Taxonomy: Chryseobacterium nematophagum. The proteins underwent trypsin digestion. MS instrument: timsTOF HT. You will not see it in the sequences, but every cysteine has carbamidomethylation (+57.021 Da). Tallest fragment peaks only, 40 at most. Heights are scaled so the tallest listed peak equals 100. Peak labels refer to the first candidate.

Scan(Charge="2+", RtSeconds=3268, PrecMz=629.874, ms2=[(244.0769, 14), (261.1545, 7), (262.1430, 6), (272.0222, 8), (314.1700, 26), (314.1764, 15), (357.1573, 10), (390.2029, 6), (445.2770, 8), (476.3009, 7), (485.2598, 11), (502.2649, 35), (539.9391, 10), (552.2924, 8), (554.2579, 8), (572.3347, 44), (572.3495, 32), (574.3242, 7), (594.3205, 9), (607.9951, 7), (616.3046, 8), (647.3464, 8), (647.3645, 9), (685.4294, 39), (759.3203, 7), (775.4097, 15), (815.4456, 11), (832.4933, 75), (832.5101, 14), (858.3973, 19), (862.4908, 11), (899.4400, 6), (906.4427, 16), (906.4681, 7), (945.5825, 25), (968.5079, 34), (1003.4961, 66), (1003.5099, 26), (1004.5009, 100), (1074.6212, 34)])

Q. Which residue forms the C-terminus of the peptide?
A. K (lysine).

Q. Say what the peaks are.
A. 261.1545 y3, 314.1700 b3, 390.2029 int EIF, 572.3347 y6, 574.3242 b5, 685.4294 y7, 832.4933 y8, 945.5825 y9, 1074.6212 y10

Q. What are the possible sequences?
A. AIEIFLPTLGGK
Estimated confidence: near certain, 99%
Close rivals: none found

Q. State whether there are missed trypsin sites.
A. No missed sites.

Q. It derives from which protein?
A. T9SS C-terminal target domain-containing protein (D1632_17430, A0A3M7L5T4), residues 63 to 74.

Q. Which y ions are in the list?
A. y3, y6, y7, y8, y9 and y10.

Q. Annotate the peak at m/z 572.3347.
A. The ion observed at m/z 572.3347 is y6. It represents the last 6 residues (PTLGGK), charge 1+.